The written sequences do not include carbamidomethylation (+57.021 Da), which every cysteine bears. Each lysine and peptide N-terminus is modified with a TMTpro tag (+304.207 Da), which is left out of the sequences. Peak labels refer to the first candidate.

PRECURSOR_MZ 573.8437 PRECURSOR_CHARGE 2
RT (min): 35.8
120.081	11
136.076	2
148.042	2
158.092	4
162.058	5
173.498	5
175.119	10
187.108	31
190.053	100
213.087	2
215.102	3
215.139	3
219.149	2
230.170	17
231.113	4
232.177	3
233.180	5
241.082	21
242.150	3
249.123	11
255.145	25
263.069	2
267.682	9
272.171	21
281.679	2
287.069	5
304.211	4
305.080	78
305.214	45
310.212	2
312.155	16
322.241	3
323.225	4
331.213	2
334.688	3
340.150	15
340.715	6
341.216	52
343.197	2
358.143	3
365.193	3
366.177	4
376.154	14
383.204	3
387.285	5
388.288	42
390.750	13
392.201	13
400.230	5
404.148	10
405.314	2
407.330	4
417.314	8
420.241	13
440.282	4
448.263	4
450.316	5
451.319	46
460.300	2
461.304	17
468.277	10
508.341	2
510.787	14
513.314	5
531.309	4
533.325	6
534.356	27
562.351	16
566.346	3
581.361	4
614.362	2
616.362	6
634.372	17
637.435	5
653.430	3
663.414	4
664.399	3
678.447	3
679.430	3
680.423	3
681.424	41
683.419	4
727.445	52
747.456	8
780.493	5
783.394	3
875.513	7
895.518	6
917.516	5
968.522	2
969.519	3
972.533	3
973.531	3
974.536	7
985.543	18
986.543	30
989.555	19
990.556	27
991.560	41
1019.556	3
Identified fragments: 175.119 -> y1; 272.171 -> y2; 400.230 -> y3; 513.314 -> y4; 614.362 -> y5; 727.445 -> y6; 420.241 -> b1; 533.325 -> b2; 634.372 -> b3; 747.456 -> b4; 875.513 -> b5; 158.092 -> y1-NH3; 255.145 -> y2-NH3; 383.204 -> y3-NH3; 616.362 -> b3-H2O; 305.214 -> cleaved tag
Best match: DLTLQPR - 0.99
Modifications: only the fixed ones
Calculated mass: 1145.6729 Da
Error: -0.1 ppm
Share of listed intensity explained: 19%
Bonds covered: 6 of 6
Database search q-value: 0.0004
Order not shown by the fragments: none

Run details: Biological source: Rattus norvegicus. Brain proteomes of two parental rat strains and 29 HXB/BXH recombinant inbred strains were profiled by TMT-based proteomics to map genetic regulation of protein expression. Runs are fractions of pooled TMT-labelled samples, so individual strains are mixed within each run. Enzyme used for proteolysis: trypsin. Fragmentation: HCD; instrument: Orbitrap Fusion.